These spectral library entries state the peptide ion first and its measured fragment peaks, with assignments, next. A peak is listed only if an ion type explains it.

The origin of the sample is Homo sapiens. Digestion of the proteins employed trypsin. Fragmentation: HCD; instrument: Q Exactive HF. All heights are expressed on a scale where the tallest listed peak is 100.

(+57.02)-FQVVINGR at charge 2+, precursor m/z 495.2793
120.081 78 Imm-F
175.119 25 y1+
177.102 100 a1+
333.156 21 b2+
459.270 13 y4+
558.338 36 y5+
657.405 55 y6+
758.421 10 b6+
785.465 10 y7+
Chance of being right: 0.85